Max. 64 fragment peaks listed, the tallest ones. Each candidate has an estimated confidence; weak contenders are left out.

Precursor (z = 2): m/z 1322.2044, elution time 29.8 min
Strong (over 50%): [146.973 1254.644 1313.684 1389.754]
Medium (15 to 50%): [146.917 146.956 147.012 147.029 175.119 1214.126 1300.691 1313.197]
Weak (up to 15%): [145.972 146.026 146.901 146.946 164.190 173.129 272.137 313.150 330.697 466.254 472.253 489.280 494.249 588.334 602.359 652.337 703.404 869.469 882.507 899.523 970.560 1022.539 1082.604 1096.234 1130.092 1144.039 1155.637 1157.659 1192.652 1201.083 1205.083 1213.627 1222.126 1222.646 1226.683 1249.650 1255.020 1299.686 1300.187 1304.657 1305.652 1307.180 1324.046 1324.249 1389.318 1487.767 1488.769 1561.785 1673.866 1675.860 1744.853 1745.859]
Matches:
  SIPSGASLRVNGDYAGQAPVTLSLNR (confidence 0.99)
Modifications: none; Calculated monoisotopic mass: 2642.3776 Da; Protein: PEGA domain-containing protein (Amuc_1752, B2UML4); Organism: Akkermansia muciniphila; Precursor neutral mass: 2642.394 Da; Order taken from the database: S1-I2, P3-S4, G5-S7, L8-R9, G12-D13, G16-Q17, P19-V20, S23-N25
Matched peaks: a(2) (173.129), y(1) (175.119), y(2)-NH3 (272.137), int PSGA (313.150), y(4)-NH3 (472.253), y(4) (489.280), y(5) (602.359), y(6) (703.404), b(9) (869.469), y(8)-NH3 (882.507), y(8) (899.523), y(9) (970.560), y(19)++ (1022.539), b(11) (1082.604), y(22)++ (1130.092), y(11) (1155.637), y(24)-NH3++ (1213.627), y(24)-NH3++ iso1 (1214.126), y(24)++ (1222.126), y(12) (1226.683), b(13) (1254.644), precursor-H2O++ (1313.197), precursor-NH3++ (1313.684), y(13) (1389.754), y(14)-NH3 (1487.767), b(15) (1488.769), y(15) (1561.785), y(16) (1675.860), b(18) (1744.853), b(18) iso1 (1745.859)

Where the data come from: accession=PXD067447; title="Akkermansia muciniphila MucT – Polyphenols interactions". Sampled organism(s): Akkermansia muciniphila ATCC BAA-835. The sample: strain: MucT (ATCC BAA-835); material: cells; medium: basal medium; treatment: vehicle control; time: 21 h. Protease used: trypsin. For these measurements the instrument was Orbitrap Exploris 480 and fragmentation was done by HCD.